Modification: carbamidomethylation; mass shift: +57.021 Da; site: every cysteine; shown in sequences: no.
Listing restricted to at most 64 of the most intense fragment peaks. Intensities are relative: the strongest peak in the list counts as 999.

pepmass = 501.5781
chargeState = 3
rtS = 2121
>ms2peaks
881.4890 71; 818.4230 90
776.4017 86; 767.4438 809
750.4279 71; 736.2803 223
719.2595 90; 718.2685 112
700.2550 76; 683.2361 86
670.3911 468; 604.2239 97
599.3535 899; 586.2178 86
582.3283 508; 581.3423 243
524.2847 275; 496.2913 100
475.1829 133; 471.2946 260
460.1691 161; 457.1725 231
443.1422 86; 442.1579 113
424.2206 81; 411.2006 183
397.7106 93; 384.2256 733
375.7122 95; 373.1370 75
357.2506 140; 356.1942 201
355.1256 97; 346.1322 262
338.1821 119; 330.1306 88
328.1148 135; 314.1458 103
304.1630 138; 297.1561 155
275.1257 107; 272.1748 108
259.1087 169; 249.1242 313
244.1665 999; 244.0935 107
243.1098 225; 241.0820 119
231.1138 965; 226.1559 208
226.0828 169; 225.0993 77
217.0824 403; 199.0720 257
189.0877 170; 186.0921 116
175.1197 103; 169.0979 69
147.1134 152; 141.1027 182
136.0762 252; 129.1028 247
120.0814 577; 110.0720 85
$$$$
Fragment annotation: 244.1665 [y2], 599.3535 [y5], 767.4438 [y7], 384.2256 [y7++], 120.0814 [immonium F], 582.3283 [y5-NH3], 670.3911 [y6], 217.0824 [internal SE], 249.1242 [a2], 524.2847 [internal PAQNL], 471.2946 [y4], 199.0720 [internal SE-H2O], 129.1028 [y1-H2O], 243.1098 [internal QN], 736.2803 [b6], 226.1559 [y2-H2O], 356.1942 [internal QNL], 411.2006 [internal NPAQ], 141.1027 [internal PA-CO], 189.0877 [internal SE-CO], 226.0828 [internal EN-H2O], 259.1087 [b2-H2O], 460.1691 [internal SEEN], 297.1561 [internal PAQ], 147.1134 [y1], 357.2506 [y3], 475.1829 [b4-H2O], 718.2685 [b6-H2O], 244.0935 [internal EN], 314.1458 [internal AQN], 355.1256 [internal EEN-H2O], 604.2239 [b5-H2O], 375.7122 [y7-NH3++], 719.2595 [b6-NH3], 373.1370 [internal EEN], 881.4890 [y8], 169.0979 [internal PA]
Interpretation: EFSEENPAQNLPK
Estimated probability: 99%
Modified residues: none; Molecular formula: C65H99N17O24; Backbone bonds with an ion: 8 of 12; Measured neutral mass: 1501.712 Da; Residues whose order the peaks leave open: E1-E5

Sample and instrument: Organism: Homo sapiens. Protease used: trypsin. Which fragmentation method? HCD.